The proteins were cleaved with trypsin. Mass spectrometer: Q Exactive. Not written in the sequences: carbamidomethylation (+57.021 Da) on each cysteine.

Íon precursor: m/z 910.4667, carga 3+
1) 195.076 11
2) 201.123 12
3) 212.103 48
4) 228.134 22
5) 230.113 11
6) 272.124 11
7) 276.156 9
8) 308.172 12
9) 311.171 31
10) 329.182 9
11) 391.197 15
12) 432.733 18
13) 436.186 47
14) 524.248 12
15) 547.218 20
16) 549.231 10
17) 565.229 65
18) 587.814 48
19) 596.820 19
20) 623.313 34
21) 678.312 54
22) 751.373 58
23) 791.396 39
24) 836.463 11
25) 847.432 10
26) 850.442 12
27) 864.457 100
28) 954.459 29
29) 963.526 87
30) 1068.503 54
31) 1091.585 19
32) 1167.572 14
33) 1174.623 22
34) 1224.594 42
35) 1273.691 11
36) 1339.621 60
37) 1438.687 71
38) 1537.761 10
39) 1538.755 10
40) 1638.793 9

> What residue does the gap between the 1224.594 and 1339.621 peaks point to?
Difference 115.027, in line with aspartate (D) (residue mass 115.027).

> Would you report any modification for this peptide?
None.

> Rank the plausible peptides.
LGHSEVQLVQTVVDGVNYLIECEK
Confidence in the match: almost certain, 99%

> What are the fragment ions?
- y2, 276.156
- y3, 436.186
- y4, 565.229
- y5, 678.312
- y6, 791.396
- y7, 954.459
- y8, 1068.503
- y9, 1167.572
- y10, 1224.594
- y11, 1339.621
- y12, 1438.687
- y13, 1537.761
- y14, 1638.793
- b3, 308.172
- b5, 524.248
- b6, 623.313
- b7, 751.373
- b8, 864.457
- b8²⁺, 432.733
- b9, 963.526
- b10, 1091.585
- b11²⁺, 596.820
- y4-H2O, 547.218
- b8-NH3, 847.432
- b11-H2O, 1174.623
- b11-H2O²⁺, 587.814
- b12-H2O, 1273.691
- a8, 836.463
- internal TV, 201.123
- internal QT-H2O, 212.103
- internal VQ, 228.134
- internal QT, 230.113
- internal VDG, 272.124
- internal VQT-H2O, 311.171
- internal VQT, 329.182
- internal NYL, 391.197
- y13 iso1, 1538.755

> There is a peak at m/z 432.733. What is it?
m/z 432.733 represents b8²⁺, namely the first 8 residues (LGHSEVQL), charge 2+.